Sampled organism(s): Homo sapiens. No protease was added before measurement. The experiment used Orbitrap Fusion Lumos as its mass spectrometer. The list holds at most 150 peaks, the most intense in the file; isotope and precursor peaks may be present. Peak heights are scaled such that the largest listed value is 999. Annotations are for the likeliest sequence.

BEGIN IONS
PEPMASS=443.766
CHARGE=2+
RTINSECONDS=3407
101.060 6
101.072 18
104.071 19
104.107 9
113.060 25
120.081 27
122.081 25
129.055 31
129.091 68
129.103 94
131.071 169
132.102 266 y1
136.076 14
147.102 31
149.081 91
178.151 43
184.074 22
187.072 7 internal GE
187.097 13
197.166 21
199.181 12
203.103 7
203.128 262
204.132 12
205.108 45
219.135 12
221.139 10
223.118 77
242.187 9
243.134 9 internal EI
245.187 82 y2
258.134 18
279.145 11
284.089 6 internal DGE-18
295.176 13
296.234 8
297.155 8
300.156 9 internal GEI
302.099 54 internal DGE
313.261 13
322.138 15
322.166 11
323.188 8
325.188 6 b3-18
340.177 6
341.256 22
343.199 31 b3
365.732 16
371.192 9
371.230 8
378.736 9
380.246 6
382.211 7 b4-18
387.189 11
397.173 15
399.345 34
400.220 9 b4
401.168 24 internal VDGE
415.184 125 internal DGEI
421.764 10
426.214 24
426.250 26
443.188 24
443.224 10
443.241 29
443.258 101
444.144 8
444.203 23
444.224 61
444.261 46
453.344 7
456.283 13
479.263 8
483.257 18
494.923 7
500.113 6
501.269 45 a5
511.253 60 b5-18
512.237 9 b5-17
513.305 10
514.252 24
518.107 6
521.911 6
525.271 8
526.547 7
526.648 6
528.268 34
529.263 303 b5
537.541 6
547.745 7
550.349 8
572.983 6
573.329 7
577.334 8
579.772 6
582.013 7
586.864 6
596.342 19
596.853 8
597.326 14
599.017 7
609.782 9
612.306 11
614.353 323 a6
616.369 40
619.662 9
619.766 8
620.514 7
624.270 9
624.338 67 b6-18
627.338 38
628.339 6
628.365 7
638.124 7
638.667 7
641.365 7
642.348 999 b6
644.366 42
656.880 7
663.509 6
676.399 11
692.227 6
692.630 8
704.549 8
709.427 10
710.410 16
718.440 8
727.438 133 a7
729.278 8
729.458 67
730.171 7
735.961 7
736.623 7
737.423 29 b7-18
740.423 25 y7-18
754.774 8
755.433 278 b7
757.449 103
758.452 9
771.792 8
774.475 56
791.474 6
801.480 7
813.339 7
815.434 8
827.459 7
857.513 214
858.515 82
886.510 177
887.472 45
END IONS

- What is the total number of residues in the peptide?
  Number of residues: 8.

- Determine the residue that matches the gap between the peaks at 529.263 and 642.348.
  Observed difference: 113.085. Matching residue: leucine or isoleucine (L/I). Residue mass: 113.084.

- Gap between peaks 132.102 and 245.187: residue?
  A gap of 113.085 fits leucine or isoleucine (L/I), residue mass 113.084.

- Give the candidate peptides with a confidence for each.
  KVDGEIIL
Confidence in the match: very high
Could also be: none